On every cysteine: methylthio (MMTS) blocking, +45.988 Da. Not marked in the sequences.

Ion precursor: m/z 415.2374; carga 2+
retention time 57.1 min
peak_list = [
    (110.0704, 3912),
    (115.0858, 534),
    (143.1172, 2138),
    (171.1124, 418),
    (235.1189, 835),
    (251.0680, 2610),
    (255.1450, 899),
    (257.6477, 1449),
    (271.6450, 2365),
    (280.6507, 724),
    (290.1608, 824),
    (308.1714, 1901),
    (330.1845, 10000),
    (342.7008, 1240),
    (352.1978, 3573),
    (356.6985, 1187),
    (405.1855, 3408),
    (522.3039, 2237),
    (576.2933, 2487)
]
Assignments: 110.0704 -> imm(H); 143.1172 -> a2+; 171.1124 -> b2+; 235.1189 -> int. PH; 255.1450 -> y2+; 290.1608 -> b3-H2O+; 308.1714 -> b3+; 330.1845 -> y6++; 352.1978 -> y3+; 356.6985 -> b7++; 522.3039 -> y5+
Best match: AVHGLPHV
How sure: 98%
PTMs: none; Theoretical neutral mass: 828.4606 Da; Explained intensity: 65%; Bonds covered: 5 of 7; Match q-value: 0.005; Protein: GLOBIN domain-containing protein (HPBE_LOCUS7986, A0A183FL83); Residues: 141-148; Protein's organism: Heligmosomoides polygyrus; Precursor neutral mass: 828.460 Da; Residues whose order the peaks leave open: A1-V2, G4-L5

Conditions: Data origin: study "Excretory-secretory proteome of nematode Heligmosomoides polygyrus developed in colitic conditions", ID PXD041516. Sample species: Heligmosomoides polygyrus bakeri. The sample: material: excretory-secretory products; time: L4 stage (6 days post infection). The digestion used trypsin. The mass spectrometer was LTQ Orbitrap Elite.